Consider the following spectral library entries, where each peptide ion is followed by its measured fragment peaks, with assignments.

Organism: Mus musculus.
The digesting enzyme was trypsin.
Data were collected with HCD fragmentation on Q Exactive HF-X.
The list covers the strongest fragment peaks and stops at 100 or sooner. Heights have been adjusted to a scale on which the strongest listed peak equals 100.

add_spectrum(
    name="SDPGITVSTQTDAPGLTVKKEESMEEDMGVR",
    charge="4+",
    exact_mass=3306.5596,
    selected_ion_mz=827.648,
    peakList={
    1017.994: (100, "y(18)^2+"),
    778.450: 60,
    1161.558: (50, "y(21)^2+"),
    1137.122: 49,
    1141.518: 41,
    1053.513: (39, "y(19)^2+"),
    678.997: (33, "y(18)^3+"),
    1111.530: 33,
    770.908: 31,
    470.224: (28, "b(5)"),
    1319.620: (25, "y(24)^2+"),
    268.165: (24, "int PGI"),
    357.140: (24, "b(4)"),
    969.472: (22, "y(17)^2+"),
    777.386: 21,
    462.249: (21, "y(4)"),
    669.882: 20,
    965.537: 19,
    947.124: 18,
    240.171: 18,
    468.283: (18, "int PGITV"),
    727.407: 17,
    758.419: 17,
    1226.079: 17,
    1225.595: (16, "y(22)^2+"),
    351.203: 16,
    450.270: 15,
    706.315: (14, "y(6)"),
    369.213: (14, "int PGIT"),
    1311.530: (14, "y(11)"),
    941.456: 13,
    571.268: (13, "b(6)"),
    652.329: (12, "b(7)-H2O"),
    272.125: (12, "a(3)"),
    1276.614: 10,
    227.176: 10,
    442.229: (10, "a(5)"),
    1439.622: (10, "y(12)"),
    1312.511: 9,
    577.272: (9, "y(5)"),
    1217.062: (8, "y(22)-NH3^2+"),
    555.316: (7, "int PGITVS"),
    436.241: 7,
    599.281: 7,
    230.113: (7, "int TQ"),
    533.216: 7,
    586.340: 7,
    299.137: (5, "int STQ-H2O"),
    1567.723: (5, "y(13)"),
    331.211: (4, "y(3)"),
    317.148: (4, "int STQ"),
    1479.782: 4,
    340.261: 4,
    1510.695: 4
}
)
Confidence: very high

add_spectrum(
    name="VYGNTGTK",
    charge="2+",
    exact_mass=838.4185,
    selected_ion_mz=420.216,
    peakList={
    72.082: (100, "immonium V"),
    136.076: (92, "immonium Y"),
    577.295: (63, "y(6)"),
    235.144: (60, "a(2)"),
    740.356: (30, "y(7)"),
    469.314: 30,
    70.066: 17,
    129.102: (16, "y(1)-H2O"),
    147.113: (12, "y(1)"),
    214.648: 11,
    84.081: (11, "immonium K-NH3"),
    305.182: (11, "y(3)"),
    86.097: 10,
    141.102: 10,
    507.775: 9,
    670.433: 8,
    434.239: 8,
    110.072: 8,
    344.191: 7,
    406.233: (7, "y(4)"),
    248.162: (6, "y(2)"),
    669.429: 6,
    263.140: (6, "b(2)"),
    87.056: (6, "immonium N"),
    323.208: 6,
    241.092: 5,
    384.247: 5,
    559.281: (5, "y(6)-H2O"),
    74.061: (5, "immonium T"),
    372.261: 4,
    520.270: (4, "y(5)"),
    341.218: 3,
    722.341: (3, "y(7)-H2O"),
    639.420: 2,
    668.426: 1
}
)
Confidence: very high

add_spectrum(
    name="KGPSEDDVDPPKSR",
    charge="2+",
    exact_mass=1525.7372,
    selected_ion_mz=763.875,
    peakList={
    584.351: (100, "y(5)"),
    943.400: (52, "b(9)"),
    1127.531: 9,
    564.269: 9,
    583.244: 6,
    214.704: 6,
    175.120: (6, "y(1)"),
    729.304: (4, "b(7)"),
    731.376: 4,
    129.102: 4,
    671.317: (3, "y(12)^2+"),
    699.829: (3, "y(13)^2+"),
    567.325: (3, "y(5)-NH3"),
    110.072: 3,
    614.278: (3, "b(6)"),
    136.076: 3,
    815.300: 3,
    925.385: (2, "b(9)-H2O"),
    308.173: 2,
    926.376: (2, "b(9)-NH3"),
    1028.496: (2, "y(9)"),
    477.239: 2,
    913.459: (2, "y(8)"),
    232.139: 2,
    331.199: 2,
    155.082: (2, "int GP"),
    649.007: 2,
    172.107: 2,
    1398.631: (1, "y(13)"),
    661.362: 1,
    209.104: 1,
    379.208: 1,
    828.377: (1, "b(8)"),
    320.125: 1,
    262.152: (1, "y(2)"),
    244.086: 1,
    226.076: 1,
    1165.482: 1
}
)
Confidence: very high

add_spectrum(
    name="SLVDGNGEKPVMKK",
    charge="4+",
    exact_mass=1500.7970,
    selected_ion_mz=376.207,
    peakList={
    173.129: (100, "a(2)"),
    129.102: (81, "y(1)-H2O"),
    136.076: 64,
    120.081: 51,
    175.119: 45,
    328.172: 34,
    147.113: (31, "y(1)"),
    568.355: 29,
    441.714: (24, "b(9)-H2O^2+"),
    444.238: 19,
    201.123: (18, "b(2)"),
    473.713: 17,
    639.396: 16,
    601.813: (15, "y(11)^2+"),
    493.773: 15,
    358.227: 14,
    393.870: 14,
    603.298: 11,
    442.894: 10,
    602.305: 9,
    266.157: 8,
    544.299: (8, "y(10)^2+"),
    621.382: 8,
    275.208: (8, "y(2)"),
    232.141: 8,
    283.185: 7,
    207.113: 7,
    602.375: (7, "y(5)"),
    585.293: 7,
    593.303: (5, "y(11)-NH3^2+"),
    506.254: 5,
    507.266: 5,
    730.462: (3, "y(6)"),
    928.418: 3,
    700.366: 2,
    916.537: (2, "y(8)"),
    797.371: 2,
    885.461: 1,
    741.447: 1,
    1056.532: 1,
    780.344: 1
}
)
Confidence: very high